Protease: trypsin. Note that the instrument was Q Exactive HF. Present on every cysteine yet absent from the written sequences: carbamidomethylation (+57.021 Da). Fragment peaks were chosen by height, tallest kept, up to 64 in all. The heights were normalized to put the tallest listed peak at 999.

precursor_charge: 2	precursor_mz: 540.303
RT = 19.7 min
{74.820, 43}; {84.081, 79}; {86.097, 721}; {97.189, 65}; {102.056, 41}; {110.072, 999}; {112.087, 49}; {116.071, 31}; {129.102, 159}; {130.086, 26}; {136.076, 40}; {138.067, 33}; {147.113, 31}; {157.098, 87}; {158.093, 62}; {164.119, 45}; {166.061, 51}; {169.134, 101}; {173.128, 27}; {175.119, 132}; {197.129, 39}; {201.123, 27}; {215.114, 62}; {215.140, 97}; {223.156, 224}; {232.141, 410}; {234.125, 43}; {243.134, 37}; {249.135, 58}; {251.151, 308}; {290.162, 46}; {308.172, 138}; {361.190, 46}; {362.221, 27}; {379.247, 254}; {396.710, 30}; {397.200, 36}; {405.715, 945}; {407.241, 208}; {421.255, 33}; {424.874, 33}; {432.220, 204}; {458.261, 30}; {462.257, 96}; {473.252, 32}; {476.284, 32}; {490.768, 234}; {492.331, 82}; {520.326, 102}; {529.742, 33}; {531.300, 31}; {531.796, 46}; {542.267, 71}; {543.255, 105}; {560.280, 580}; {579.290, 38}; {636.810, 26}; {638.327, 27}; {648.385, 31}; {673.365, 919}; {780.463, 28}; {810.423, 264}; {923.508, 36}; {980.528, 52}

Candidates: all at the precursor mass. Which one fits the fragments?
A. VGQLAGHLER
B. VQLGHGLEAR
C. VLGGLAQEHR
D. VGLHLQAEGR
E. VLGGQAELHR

Option D, VGLHLQAEGR. b and y ion matches: 6 for A, 3 for B, 5 for C, 15 for D and 5 for E.

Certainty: 99%
Fragment matches: 86.097 -> imm. L/I, 102.056 -> imm. E, 110.072 -> imm. H, 112.087 -> imm. R-NH3, 129.102 -> a2, 157.098 -> b2, 158.093 -> y1-NH3, 175.119 -> y1, 215.114 -> y2-NH3, 223.156 -> int. LH-CO, 232.141 -> y2, 251.151 -> int. LH, 308.172 -> int. GLH, 379.247 -> a4, 396.710 -> y7-H2O^2, 397.200 -> y7-NH3^2, 405.715 -> y7^2, 407.241 -> b4, 421.255 -> int. GLHL, 432.220 -> y4, 462.257 -> y8^2, 490.768 -> y9^2, 492.331 -> a5, 520.326 -> b5, 531.300 -> prec-H2O^2, 542.267 -> y5-H2O, 543.255 -> y5-NH3, 560.280 -> y5, 648.385 -> b6, 673.365 -> y6, 810.423 -> y7, 923.508 -> y8, 980.528 -> y9